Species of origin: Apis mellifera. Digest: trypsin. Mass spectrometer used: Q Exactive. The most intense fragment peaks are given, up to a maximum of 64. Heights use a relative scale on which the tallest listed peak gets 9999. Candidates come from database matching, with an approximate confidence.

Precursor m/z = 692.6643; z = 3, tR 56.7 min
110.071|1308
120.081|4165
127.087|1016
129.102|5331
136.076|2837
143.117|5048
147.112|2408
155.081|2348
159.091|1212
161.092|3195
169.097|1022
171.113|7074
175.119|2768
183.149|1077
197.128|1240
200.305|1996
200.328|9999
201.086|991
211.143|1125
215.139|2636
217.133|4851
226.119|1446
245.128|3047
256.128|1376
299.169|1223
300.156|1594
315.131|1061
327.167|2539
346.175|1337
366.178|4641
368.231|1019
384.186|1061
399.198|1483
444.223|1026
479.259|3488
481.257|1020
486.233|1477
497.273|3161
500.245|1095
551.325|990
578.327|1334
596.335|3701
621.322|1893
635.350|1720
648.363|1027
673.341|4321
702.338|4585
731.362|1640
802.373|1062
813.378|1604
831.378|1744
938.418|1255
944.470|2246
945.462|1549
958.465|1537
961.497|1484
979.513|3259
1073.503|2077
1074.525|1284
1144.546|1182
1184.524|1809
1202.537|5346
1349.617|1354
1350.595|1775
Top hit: VAELADQFEELETTTHDK [99%]
Molecular formula: C89H138N22O35 | Error: +0.8 ppm | Matched intensity: 35% | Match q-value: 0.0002 | Observed mass: 2074.971 Da
Marked peaks: y1 (147.112), y3 (399.198), y4 (500.245), y6 (702.338), y7 (831.378), y8 (944.470), y9 (1073.503), y10 (1202.537), y11 (1349.617), b2 (171.113), b3 (300.156), y1-H2O (129.102), y7-H2O (813.378), y10-H2O (1184.524), a2 (143.117), internal ADQ (315.131), immonium H (110.071), immonium F (120.081)